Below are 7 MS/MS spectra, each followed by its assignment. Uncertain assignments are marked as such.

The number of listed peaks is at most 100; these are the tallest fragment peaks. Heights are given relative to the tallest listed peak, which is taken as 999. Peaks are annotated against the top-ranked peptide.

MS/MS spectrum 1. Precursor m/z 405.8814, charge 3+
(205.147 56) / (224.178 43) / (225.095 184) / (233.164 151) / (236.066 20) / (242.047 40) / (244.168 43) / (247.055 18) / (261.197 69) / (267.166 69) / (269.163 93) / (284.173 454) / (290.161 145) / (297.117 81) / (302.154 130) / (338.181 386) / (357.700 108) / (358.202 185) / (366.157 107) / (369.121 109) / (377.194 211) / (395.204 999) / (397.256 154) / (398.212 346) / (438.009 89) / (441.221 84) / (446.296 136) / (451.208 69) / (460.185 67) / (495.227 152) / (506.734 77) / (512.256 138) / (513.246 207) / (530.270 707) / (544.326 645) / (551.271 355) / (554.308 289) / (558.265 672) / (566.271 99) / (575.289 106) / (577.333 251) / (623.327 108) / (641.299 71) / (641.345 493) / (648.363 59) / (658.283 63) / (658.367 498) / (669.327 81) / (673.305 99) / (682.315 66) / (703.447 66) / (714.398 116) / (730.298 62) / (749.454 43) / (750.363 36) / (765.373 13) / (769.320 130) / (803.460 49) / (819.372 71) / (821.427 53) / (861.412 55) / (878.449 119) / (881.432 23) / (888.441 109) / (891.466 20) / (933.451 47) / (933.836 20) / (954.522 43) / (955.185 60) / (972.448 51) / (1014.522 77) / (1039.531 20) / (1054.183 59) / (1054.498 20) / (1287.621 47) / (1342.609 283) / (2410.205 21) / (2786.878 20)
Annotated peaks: y2 284.173, y3 397.256, y4 544.326, y5 658.367, y6 821.427, y7 878.449, b2 225.095, b3 338.181, b4 395.204, b5 558.265, b7 819.372, y5-NH3 641.345, y7-NH3 861.412, b4-H2O 377.194, a5 530.270, internal-NFIH 512.256
Candidate: HSLGYNFIHK [very strong, 99%]
Backbone bonds with an ion: 7 of 9
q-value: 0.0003
From protein: Ras-specific guanine nucleotide-releasing factor RalGPS2 (Ralgps2, Q9ERD6)

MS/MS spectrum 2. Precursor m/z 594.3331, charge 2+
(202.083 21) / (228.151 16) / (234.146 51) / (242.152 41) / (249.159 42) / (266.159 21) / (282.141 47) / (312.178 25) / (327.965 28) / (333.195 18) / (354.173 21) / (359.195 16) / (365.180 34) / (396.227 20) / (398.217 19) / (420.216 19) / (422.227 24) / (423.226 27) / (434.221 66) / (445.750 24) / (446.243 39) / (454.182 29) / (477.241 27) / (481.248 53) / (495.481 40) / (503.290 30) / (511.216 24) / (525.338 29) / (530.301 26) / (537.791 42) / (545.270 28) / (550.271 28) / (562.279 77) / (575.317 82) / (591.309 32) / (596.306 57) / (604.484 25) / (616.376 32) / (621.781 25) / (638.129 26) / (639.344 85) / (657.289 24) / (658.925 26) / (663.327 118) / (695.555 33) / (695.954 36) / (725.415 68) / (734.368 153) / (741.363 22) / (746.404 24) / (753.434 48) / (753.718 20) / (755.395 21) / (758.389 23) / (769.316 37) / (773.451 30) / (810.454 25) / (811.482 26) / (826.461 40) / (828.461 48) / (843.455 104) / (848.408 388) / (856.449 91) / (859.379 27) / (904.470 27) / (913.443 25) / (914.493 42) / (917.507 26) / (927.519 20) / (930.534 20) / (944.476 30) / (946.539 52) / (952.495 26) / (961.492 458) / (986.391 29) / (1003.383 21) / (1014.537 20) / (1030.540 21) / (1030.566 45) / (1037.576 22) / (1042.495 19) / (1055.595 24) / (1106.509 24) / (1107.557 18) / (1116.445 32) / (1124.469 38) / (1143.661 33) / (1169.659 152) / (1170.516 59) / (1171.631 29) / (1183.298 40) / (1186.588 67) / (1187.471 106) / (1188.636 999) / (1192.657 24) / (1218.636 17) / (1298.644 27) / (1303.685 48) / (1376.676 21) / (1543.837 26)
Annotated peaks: y2 234.146, y4 434.221, y5 562.279, y6 663.327, y7 734.368, y8 848.408, y9 961.492, y9++ 481.248, y10++ 537.791, b5 525.338, y9-NH3 944.476
Candidate: LILNATQAESK [very strong, 99%]
Backbone bonds with an ion: 8 of 10
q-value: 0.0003
From protein: 14-3-3 protein beta/alpha (Ywhab, Q9CQV8)

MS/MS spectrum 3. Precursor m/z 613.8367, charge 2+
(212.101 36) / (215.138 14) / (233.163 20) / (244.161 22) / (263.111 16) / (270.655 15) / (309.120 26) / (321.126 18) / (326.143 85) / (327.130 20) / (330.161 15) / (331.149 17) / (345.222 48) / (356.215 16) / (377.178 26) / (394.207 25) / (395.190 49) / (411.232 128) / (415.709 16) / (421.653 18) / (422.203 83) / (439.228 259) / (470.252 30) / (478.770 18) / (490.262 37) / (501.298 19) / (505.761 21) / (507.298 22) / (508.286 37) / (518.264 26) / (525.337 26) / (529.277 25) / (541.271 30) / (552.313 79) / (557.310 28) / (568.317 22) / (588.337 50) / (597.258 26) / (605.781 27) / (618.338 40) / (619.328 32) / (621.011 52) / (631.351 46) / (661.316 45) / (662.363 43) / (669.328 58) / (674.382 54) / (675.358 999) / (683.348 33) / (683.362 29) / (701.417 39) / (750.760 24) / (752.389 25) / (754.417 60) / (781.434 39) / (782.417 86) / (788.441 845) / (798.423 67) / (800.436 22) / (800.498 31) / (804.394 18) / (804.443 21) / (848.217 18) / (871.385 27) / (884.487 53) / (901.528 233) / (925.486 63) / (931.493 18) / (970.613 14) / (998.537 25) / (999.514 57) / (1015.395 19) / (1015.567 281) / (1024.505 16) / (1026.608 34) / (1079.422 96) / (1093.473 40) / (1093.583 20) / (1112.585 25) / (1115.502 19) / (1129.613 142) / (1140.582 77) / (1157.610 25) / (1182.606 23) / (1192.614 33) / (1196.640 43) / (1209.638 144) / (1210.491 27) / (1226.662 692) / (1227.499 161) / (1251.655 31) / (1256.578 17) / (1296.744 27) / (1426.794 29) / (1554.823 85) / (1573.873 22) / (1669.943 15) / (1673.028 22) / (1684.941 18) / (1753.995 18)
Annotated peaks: y3 345.222, y5 618.338, y6 675.358, y7 788.441, y8 901.528, y9 1015.567, y9++ 508.286, y10 1129.613, b2 212.101, b3 326.143, b4 439.228, b5 552.313, y8-NH3 884.487, y9-NH3 998.537, y10-NH3 1112.585, b3-NH3 309.120, b4-NH3 422.203, a4 411.232, parent 1226.662
Candidate: PNNLIGC[+57.0215]IIGR [very strong, 99%]
Backbone bonds with an ion: 7 of 10
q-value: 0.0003
From protein: Poly(rC)-binding protein 1 (Pcbp1, P60335)

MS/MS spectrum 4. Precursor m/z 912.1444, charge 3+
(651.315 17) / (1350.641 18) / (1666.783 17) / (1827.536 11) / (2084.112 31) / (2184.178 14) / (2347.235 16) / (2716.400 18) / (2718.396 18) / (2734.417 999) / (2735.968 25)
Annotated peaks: y20 2084.112, b6 651.315, b13 1350.641, b16 1666.783, parent 2734.417
Candidate: PSGFYVGSYVHGVTQSPSLQNLVLGK [weak, 60%]

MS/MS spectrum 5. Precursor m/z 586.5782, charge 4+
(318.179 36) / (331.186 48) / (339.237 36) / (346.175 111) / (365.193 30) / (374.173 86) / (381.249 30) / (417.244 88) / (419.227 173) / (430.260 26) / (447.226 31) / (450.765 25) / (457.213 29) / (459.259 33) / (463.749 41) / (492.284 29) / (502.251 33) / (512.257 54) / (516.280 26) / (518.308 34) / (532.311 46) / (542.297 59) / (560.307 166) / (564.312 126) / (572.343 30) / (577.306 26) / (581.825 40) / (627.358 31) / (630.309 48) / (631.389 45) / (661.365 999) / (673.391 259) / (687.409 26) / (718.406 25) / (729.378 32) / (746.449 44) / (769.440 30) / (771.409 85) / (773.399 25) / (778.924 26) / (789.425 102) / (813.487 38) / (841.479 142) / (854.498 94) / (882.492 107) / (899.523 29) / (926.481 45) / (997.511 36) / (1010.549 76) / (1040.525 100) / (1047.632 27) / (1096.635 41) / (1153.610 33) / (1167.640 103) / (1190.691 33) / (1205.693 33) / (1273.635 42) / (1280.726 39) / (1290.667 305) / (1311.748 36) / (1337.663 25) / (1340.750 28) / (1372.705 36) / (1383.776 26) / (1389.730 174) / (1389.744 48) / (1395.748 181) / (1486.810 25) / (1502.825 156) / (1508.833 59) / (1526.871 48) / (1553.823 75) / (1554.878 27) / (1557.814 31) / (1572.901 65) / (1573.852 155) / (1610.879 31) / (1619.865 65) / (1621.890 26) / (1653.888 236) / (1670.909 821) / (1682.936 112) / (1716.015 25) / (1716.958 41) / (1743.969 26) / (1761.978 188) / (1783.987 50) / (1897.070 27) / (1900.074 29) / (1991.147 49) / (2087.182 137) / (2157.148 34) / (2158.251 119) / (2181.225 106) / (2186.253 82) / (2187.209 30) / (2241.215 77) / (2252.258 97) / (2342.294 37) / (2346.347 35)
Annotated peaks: y3 417.244, y4 564.312, y5 661.365, y5++ 331.186, y6 789.425, y7 926.481, y7++ 463.749, y8 1040.525, y9 1153.610, y9++ 577.306, y10 1290.667, y11 1389.744, y12 1502.825, y13 1573.852, y14 1670.909, y15 1783.987, y16 1897.070, b4 447.226, b5 560.307, b6 673.391, b8 841.479, b11 1190.691, b14 1554.878, b15 1682.936, y6-H2O 771.409, y8-NH3++ 512.257, y10-NH3 1273.635, y11-NH3 1372.705, y13-NH3++ 778.924, y14-NH3 1653.888, b5-H2O 542.297, b16-H2O 1761.978, a4 419.227, a5 532.311, a8 813.487, internal-HIN 365.193, internal-PAIV 381.249, internal-HINH 502.251, internal-PAIVH 518.308, internal-PAIVHI 631.389
Candidate: T[-18.0106]LSYLLPAIVHINHQPFLER [weak, 50%]; or TLS[-18.0106]YLLPAIVHINHQPFLER [very weak, 35%]

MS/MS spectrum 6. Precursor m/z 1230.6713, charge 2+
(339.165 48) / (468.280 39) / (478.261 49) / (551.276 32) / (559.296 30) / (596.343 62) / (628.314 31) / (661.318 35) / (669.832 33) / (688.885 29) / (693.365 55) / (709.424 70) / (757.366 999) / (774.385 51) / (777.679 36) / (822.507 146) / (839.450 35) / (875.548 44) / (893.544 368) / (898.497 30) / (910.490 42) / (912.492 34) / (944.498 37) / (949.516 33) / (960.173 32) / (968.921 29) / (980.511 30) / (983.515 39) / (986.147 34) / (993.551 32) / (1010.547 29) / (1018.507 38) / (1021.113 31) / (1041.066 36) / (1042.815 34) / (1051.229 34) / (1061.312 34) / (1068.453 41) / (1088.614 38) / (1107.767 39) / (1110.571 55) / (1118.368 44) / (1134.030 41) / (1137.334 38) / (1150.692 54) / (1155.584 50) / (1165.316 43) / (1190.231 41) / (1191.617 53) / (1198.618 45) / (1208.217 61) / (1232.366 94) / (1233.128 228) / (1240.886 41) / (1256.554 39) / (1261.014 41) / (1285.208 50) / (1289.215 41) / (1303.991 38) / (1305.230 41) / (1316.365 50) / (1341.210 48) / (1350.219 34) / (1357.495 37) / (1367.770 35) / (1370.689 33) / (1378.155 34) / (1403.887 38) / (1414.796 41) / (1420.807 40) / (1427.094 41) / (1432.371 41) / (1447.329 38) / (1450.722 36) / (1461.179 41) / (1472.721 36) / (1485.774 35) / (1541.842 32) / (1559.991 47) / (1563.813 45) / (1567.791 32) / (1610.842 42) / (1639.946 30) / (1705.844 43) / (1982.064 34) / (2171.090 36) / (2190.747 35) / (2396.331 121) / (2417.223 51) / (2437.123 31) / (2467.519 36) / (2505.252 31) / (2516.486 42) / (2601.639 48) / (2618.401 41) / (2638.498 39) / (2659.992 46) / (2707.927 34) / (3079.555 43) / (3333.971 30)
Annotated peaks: y7 757.366, y14 1567.791, b5 468.280, b6 596.343, b7 709.424, b8 822.507, b9 893.544, y7-CH4SO 693.365, internal-PPGS 339.165
Candidate: PSLGLQLLAPSWDVLIPPGSPM[+15.9949]R [very weak, 25%]; or PSLGLQLLAPSWDVLIPP[+15.9949]GSPMR [very weak, 20%]

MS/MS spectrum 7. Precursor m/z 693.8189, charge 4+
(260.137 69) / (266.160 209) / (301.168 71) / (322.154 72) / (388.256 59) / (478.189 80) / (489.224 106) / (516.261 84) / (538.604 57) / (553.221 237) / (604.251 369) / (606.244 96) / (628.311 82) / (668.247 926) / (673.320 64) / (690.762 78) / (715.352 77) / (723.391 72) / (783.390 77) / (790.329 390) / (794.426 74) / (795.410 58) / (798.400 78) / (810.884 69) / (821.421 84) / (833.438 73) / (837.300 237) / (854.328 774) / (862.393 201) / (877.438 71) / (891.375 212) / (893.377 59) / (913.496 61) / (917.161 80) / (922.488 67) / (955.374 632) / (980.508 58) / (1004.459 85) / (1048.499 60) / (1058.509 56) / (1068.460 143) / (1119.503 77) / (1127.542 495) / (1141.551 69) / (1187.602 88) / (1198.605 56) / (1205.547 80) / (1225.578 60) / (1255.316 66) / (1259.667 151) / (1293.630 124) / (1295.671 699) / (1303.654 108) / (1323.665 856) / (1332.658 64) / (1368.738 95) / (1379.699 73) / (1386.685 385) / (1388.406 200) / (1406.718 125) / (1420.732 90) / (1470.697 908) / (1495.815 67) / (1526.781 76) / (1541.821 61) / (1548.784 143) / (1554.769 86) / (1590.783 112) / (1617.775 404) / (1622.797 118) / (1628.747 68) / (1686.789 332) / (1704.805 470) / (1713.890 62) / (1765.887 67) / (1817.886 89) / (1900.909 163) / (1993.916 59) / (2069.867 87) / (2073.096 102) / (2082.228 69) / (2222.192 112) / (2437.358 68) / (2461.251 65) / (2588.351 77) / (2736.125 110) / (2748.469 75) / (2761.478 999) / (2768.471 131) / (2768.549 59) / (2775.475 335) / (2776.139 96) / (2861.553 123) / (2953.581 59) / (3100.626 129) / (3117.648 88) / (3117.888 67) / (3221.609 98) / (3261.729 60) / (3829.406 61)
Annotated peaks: y4 553.221, y5 668.247, y6 854.328, y7 955.374, y7++ 478.189, y8 1068.460, b2 266.160, b7 833.438, b8 980.508, b12 1470.697, b13 1617.775, b14 1704.805, b15 1817.886, y4-CH4SO 489.224, y5-CH4SO 604.251, y6-CH4SO 790.329, y6-NH3 837.300, y7-CH4SO 891.375, y8-CH4SO 1004.459, b14-H2O 1686.789, b16-H2O 1900.909, internal-PFVSHF 715.352
Candidate: HKPFVSHFM[+31.9898]PVMFSLTWDM[+15.9949]AC[+57.0215]R [moderate, 65%]; or HKPFVSHFMPVM[+31.9898]FSLTWDM[+15.9949]AC[+57.0215]R [very weak, 25%]
From protein: Elongation factor Tu, mitochondrial (Tufm, Q8BFR5)

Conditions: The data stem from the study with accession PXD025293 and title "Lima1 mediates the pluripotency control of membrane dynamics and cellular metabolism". The sample is from Mus musculus. Digestion of the proteins employed trypsin. Instrument used: timsTOF Pro. The software merged each recognised isotope cluster into one peak at charge 1.